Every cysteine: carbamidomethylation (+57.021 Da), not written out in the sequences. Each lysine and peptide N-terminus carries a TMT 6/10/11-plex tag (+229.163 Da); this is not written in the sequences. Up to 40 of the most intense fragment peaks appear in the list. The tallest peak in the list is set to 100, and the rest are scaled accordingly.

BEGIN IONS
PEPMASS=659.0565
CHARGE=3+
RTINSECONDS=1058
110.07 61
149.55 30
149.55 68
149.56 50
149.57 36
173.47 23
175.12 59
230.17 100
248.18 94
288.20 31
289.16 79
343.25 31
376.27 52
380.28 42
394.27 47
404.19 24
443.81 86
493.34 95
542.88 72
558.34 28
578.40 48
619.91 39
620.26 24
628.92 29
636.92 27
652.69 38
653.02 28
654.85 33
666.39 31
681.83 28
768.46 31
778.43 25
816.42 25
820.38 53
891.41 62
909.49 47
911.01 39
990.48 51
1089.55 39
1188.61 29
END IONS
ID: KTVVVVATVTDDNR (confidence 0.99)
Precursor mass error: -2.0 ppm; Backbone bonds with an ion: 10 of 13; Protein: Ribosomal protein L18-like protein (CTHT_0045230, G0S9B5); Location: 106-119; Measured neutral mass: 1974.148 Da; Stretches of unproven order: K1-V3, T10-D11
Labelled peaks:
  175.12 y1
  230.17 intact tag
  289.16 y2
  394.27 b3++
  404.19 y3
  443.81 b4++
  493.34 b5++
  542.88 b6++
  578.40 b7++
  619.91 b8-H2O++
  620.26 y5
  628.92 b8++
  820.38 y7
  891.41 y8
  990.48 y9
  1089.55 y10
  1188.61 y11

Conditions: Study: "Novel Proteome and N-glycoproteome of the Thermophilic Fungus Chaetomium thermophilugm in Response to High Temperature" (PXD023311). Organism(s): Thermochaetoides thermophila. Proteolysis was carried out with trypsin. Precursors were fragmented using HCD; instrument: Q Exactive Plus.